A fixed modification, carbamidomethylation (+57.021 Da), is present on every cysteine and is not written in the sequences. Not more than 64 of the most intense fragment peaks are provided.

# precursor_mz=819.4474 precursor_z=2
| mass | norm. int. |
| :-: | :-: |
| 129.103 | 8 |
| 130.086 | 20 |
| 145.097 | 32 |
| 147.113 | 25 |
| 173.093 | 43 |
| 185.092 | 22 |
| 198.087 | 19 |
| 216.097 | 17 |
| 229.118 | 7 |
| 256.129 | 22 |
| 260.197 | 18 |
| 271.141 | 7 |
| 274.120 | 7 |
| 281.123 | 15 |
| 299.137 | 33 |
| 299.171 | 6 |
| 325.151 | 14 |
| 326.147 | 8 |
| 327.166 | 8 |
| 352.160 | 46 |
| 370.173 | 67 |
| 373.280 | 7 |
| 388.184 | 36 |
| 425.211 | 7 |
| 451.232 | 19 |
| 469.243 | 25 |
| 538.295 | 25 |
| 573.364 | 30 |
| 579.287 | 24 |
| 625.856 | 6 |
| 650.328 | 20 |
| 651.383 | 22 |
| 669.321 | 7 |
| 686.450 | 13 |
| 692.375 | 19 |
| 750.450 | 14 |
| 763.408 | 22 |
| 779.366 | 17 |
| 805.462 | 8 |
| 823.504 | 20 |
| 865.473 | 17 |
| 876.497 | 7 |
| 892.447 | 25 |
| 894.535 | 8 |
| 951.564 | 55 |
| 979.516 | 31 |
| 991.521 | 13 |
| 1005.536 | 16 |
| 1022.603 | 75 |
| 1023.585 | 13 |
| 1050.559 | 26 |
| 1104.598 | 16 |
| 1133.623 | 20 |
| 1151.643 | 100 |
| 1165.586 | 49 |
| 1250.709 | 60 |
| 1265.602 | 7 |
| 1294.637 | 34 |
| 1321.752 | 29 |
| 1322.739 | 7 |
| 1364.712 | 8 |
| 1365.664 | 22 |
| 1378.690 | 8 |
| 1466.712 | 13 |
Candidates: {"GGTTAVEAGAHIAELIK": "very high, 99%"}
Elemental formula: C71H120N20O24; Mass error: +1.1 ppm; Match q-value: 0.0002; Measured neutral mass: 1636.880 Da; Residues whose order the peaks leave open: G1-T3, A13-E14
Interpreted peaks: 129.103 = y1-H2O+, 130.086 = y1-NH3+, 145.097 = int. TA-CO, 147.113 = y1+, 173.093 = int. TA, 198.087 = b3-H2O+, 216.097 = b3+, 229.118 = int. VE, 260.197 = y2+, 299.137 = b4-H2O+, 370.173 = b5-H2O+, 373.280 = y3+, 388.184 = b5+, 451.232 = int. HIAE, 469.243 = b6-H2O+, 573.364 = y5+, 625.856 = y12++, 669.321 = b8-H2O+, 686.450 = y6+, 823.504 = y7+, 894.535 = y8+, 951.564 = y9+, 1022.603 = y10+, 1133.623 = y11-H2O+, 1151.643 = y11+, 1250.709 = y12+, 1265.602 = b14+, 1321.752 = y13+, 1378.690 = b15+

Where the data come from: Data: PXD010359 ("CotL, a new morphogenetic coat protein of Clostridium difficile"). Material from Clostridioides difficile 630 was analysed. Sample conditions: strain: 630; material: spores; extract: total spore proteins, urea 8 M. The proteins had been digested by trypsin. Recorded with HCD fragmentation (instrument: Q Exactive HF).